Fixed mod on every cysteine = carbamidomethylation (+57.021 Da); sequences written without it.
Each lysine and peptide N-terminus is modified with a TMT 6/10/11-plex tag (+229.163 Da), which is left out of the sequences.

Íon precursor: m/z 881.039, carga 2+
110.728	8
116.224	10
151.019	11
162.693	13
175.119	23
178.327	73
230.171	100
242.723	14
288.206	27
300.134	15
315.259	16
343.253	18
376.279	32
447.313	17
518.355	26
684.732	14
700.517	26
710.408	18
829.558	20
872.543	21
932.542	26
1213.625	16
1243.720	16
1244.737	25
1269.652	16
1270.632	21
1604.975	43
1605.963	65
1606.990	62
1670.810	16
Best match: IKEGVEEAAK - very high, 99%
Molecular formula: C70[13C]12H140N15[15N]3O23
Share of listed intensity explained: 39%
Protein: Mitochondrial import inner membrane translocase subunit TIM44 (TIMM44, O43615)
Interpreted peaks: 376.279 = y1; 447.313 = y2; 518.355 = y3; 932.542 = y7; 343.253 = b1; 700.517 = b2; 829.558 = b3; 1243.720 = b7; 315.259 = a1; 872.543 = precursor-NH3 2+; 230.171 = cleaved tag

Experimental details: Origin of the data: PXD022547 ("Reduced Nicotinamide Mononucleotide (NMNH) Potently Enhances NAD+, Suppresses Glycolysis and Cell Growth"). Sample species: Homo sapiens. Sample details: material: cultured cells. Protease for the digest: trypsin. The spectra come from Orbitrap Fusion Lumos, and fragmentation was by HCD.